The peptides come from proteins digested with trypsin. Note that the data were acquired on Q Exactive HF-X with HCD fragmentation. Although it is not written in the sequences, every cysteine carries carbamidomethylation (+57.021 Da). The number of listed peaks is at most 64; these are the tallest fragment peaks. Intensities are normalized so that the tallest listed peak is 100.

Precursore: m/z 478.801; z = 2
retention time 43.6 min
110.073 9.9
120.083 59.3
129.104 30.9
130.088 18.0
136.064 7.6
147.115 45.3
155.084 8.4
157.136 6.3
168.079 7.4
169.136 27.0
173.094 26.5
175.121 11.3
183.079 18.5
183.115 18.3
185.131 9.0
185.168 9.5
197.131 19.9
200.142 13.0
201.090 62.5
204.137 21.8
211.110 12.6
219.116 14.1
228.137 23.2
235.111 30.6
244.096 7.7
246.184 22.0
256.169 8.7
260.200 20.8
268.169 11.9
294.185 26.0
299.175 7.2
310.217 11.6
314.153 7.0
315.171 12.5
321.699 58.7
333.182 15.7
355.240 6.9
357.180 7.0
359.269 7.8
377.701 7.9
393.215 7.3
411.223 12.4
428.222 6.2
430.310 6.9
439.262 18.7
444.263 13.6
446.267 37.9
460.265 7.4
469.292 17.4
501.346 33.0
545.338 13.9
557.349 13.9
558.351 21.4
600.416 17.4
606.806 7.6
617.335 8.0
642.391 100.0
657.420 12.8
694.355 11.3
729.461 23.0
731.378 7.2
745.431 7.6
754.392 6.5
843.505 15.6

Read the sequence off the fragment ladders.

The 2+ precursor ion, m/z 478.801, has neutral mass 955.587 Da.

From the C-terminus, the y series, with water plus one proton (19.018) as its origin:
y1 147.115: +128.097 = K
y2 246.184: +99.069 = V
y3 359.269: +113.085 = L/I
y4 430.310: +71.041 = A
y5 501.346: +71.036 = A
y6 600.416: +99.070 = V
y7 729.461: +129.045 = E
y8 843.505: +114.044 = N
Difference between MH+ and the last y ion: 113.09 = L/I

b ladder as read from the N-terminus, with a proton (1.007) as the base:
b2 228.137: +227.130 = maybe A + R, or L/I + N, or Q + V; order not shown
b3 357.180: +129.043 = E

The matching sequence is LNEVAALVK, which has a calculated mass of 955.570 Da. These steps cannot tell L from I.

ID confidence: 99%
Ion assignments: 147.115: y1, 501.346: y5, 129.104: y1-H2O, 228.137: b2, 729.461: y7, 246.184: y2, 130.088: y1-NH3, 600.416: y6, 843.505: y8, 200.142: a2, 211.110: b2-NH3, 256.169: int. AAL, 359.269: y3, 357.180: b3, 430.310: y4, 355.240: int. VAAL
Probable second peptide in the scan: EAIPVLEGK (2+), giving 201.090: b2, 204.137: y2, 333.182: y3, 446.267: y4, 545.338: y5, 642.391: y6